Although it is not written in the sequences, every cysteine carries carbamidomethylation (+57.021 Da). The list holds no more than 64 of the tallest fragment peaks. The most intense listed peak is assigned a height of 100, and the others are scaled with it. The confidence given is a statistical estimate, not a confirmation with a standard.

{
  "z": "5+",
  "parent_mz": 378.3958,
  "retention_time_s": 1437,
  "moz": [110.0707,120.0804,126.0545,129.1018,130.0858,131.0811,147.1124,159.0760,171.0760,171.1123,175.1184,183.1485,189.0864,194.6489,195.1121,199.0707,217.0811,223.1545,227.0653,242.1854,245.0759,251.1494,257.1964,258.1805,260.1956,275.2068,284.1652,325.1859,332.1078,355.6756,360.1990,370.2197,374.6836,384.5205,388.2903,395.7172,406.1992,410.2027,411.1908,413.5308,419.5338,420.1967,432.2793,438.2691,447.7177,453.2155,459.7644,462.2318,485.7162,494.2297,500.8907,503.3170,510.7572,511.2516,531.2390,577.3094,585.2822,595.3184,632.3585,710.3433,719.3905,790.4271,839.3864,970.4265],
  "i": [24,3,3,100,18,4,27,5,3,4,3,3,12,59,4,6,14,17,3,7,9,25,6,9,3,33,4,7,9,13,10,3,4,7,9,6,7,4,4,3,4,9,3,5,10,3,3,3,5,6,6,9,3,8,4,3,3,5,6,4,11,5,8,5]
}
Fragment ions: 147.1124 y1; 275.2068 y2; 388.2903 y3; 194.6489 y3++; 503.3170 y4; 632.3585 y5; 719.3905 y6; 360.1990 y6++; 790.4271 y7; 395.7172 y7++; 459.7644 y8++; 251.1494 b2; 595.3184 b5; 710.3433 b6; 355.6756 b6++; 839.3864 b7; 420.1967 b7++; 970.4265 b8; 485.7162 b8++; 585.2822 b10++; 419.5338 b11+++; 500.8907 b13+++; 129.1018 y1-H2O; 130.0858 y1-NH3; 257.1964 y2-H2O; 258.1805 y2-NH3; 577.3094 b5-H2O; 411.1908 b7-H2O++; 223.1545 a2; 131.0811 internal-AS-CO; 159.0760 internal-AS; 189.0864 internal-SE-CO; 199.0707 internal-SE-H2O; 217.0811 internal-SE; 227.0653 internal-ED-H2O; 242.1854 internal-LK; 245.0759 internal-ED; 332.1078 internal-SED; 110.0707 immonium H
Likeliest peptide: HLKSEDEMKASEDLKK
Reliability: 0.99
Bonds covered: 12 of 15
Protein match: Myoglobin (MB, P02144)
Order taken from the database: H1-L2, K3-E5

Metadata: Derived from Homo sapiens. Experimental condition: clinical group: histologically normal; time: adult; material: heart; extract: SDS-PAGE gel protein fractionation; method: gel fractionation, LTQ Orbitrap Elite; fraction: 19. Proteolytic enzyme: trypsin. Fragmentation method: HCD.